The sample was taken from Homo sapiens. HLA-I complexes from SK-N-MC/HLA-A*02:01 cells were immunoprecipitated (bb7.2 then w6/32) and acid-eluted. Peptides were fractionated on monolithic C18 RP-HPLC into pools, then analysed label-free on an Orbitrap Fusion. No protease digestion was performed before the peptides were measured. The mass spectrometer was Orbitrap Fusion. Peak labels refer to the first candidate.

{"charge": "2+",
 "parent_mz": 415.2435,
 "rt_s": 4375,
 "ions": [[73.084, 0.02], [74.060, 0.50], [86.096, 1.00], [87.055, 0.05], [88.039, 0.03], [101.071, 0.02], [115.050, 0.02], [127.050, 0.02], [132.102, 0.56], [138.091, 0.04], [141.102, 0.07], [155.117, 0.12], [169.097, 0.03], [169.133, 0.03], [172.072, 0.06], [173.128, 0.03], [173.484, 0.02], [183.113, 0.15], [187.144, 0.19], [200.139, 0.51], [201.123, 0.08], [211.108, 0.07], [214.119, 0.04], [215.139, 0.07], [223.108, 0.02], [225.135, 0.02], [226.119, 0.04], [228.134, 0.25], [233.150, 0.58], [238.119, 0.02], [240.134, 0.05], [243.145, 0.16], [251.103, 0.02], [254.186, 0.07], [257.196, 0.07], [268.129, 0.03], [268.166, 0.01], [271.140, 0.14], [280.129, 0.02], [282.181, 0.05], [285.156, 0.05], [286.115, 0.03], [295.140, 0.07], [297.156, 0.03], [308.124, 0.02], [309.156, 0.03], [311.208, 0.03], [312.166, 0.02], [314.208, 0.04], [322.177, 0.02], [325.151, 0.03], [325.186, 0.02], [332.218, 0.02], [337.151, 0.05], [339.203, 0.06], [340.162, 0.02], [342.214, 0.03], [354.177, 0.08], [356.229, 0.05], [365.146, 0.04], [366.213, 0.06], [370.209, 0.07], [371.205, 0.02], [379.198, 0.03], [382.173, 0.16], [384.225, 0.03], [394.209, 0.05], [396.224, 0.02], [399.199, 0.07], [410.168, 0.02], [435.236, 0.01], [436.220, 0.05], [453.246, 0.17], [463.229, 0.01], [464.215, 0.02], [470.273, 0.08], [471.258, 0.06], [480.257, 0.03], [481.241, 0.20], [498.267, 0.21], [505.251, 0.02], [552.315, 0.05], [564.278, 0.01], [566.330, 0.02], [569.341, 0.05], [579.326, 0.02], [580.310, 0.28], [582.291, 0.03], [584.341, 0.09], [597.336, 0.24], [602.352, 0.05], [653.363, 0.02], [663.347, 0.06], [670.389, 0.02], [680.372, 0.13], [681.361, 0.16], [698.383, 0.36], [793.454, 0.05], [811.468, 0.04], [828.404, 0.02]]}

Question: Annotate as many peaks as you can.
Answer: 132.102 [y1 +I], 233.150 [y2 +T], 332.218 [y3 +V], 602.352 [y7], 228.134 [b2 +NL], 285.156 [b3 +G], 399.199 [b5 +GG], 498.267 [b6 +V], 597.336 [b7 +V], 698.383 [b8 +T], 215.139 [y2-H2O], 314.208 [y3-H2O], 584.341 [y7-H2O], 211.108 [b2-NH3], 268.129 [b3-NH3], 325.151 [b4-NH3], 382.173 [b5-NH3], 480.257 [b6-H2O], 481.241 [b6-NH3], 579.326 [b7-H2O], 580.310 [b7-NH3], 680.372 [b8-H2O], 681.361 [b8-NH3], 87.055 [a1], 200.139 [a2], 371.205 [a5], 470.273 [a6], 569.341 [a7], 670.389 [a8], 115.050 [internal-GG], 172.072 [internal-GGG], 173.128 [internal-VT-CO], 183.113 [internal-VT-H2O], 201.123 [internal-VT], 214.119 [internal-GGV], 271.140 [internal-GGGV], 74.060 [immonium T], 86.096 [immonium L/I]

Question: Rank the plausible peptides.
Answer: NLGGGVVTI (confidence 0.98)

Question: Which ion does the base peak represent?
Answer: The peak at m/z 86.096 is assigned to immonium L/I, which represents the immonium ion of leucine or isoleucine.

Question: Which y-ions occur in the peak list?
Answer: y1, y2, y3 and y7.